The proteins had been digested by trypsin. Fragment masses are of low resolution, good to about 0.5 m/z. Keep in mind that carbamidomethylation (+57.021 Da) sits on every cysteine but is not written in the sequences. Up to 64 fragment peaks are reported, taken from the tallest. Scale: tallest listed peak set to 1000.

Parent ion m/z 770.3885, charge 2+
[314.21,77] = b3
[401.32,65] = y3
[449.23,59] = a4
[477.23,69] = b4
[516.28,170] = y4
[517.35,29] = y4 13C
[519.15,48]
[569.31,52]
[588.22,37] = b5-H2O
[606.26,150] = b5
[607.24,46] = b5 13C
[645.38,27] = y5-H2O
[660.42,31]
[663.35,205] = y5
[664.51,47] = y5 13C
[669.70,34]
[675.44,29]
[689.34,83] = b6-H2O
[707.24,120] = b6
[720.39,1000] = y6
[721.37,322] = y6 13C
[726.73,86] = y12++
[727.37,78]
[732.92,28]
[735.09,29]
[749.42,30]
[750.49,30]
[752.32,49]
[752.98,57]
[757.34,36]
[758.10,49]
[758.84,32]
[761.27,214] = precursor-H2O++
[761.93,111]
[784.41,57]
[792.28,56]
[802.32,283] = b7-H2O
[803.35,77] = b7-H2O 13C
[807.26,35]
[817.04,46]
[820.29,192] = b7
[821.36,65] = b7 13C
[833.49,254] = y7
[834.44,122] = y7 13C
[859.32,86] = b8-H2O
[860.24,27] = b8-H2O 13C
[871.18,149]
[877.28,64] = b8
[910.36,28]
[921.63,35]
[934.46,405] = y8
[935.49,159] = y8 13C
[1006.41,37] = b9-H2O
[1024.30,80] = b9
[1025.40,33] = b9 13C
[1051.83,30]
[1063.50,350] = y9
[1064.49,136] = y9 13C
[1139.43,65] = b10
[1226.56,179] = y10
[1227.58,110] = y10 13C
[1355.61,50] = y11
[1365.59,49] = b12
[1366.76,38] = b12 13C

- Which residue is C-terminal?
  Residue: arginine (R).

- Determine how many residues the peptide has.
  It has 13 residues.

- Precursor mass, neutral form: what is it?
  The m/z less the proton mass (1.00728), all multiplied by 2, is 1538.762 Da.

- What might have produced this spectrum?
  SPEYETLGFDLIR
Reliability: very strong, 99%

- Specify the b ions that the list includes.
  b3, b4, b5, b6, b7, b8, b9, b10 and b12.

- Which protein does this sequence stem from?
  Cytosolic purine 5'-nucleotidase (A0A8W8IQC2), residues 59 to 71 (not unique: other genes encoding it, 2).